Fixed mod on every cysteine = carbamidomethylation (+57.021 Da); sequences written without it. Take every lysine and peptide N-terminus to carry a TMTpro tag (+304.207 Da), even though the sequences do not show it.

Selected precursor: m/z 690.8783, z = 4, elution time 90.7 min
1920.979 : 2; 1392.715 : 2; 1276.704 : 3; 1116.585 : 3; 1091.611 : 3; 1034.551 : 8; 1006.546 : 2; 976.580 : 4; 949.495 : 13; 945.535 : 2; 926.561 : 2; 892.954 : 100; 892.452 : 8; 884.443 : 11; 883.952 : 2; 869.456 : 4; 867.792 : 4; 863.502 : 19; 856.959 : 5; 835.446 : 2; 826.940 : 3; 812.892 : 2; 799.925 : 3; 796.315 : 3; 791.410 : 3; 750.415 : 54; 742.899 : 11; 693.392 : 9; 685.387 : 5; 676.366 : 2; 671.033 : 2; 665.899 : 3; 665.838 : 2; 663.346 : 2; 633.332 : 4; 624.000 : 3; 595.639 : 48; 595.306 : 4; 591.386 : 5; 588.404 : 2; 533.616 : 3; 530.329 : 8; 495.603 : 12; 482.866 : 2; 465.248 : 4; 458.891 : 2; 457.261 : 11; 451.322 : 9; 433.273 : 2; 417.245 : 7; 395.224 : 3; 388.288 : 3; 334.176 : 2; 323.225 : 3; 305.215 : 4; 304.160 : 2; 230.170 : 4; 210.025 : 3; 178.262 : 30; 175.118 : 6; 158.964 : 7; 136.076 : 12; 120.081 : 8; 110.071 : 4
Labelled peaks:
  175.118 y1
  304.160 y2
  417.245 y3
  530.329 y4
  693.392 y5
  750.415 y6
  863.502 y7
  976.580 y8
  1091.611 y9
  1276.704 y12
  685.387 b9^2
  457.261 b9^3
  742.899 b10^2
  495.603 b10^3
  799.925 b12^2
  533.616 b12^3
  835.446 b13^2
  892.954 b14^2
  595.639 b14^3
  949.495 b15^2
  633.332 b15^3
  671.033 b16^3
  1034.551 b17^2
  676.366 y5-NH3
  791.410 b12-NH3^2
  883.952 b14-H2O^2
  884.443 b14-NH3^2
  334.176 internal-LGY
  136.076 imm(Y)
  305.215 whole tag
Sequences that fit:
  RVSWRPPADDGGADILGYILER - 99%
Chemical formula: C117[13C]7H195N33[15N]2O36; Precursor mass error: +5.8 ppm; Intensity explained: 72%; Bond coverage: 12 of 21; Protein: Titin (Ttn, A2ASS6); Residues: 32035-32056; Taxon: Mus musculus; Neutral mass: 2759.484 Da; Cleavage: one end was not made by the enzyme; Residues the ladder does not order: R1-D9

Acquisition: The biological source of the sample is Mus musculus. Conditions of this sample: material: heart. Digestion was done with trypsin. Instrument and fragmentation method: Orbitrap Fusion Lumos, HCD.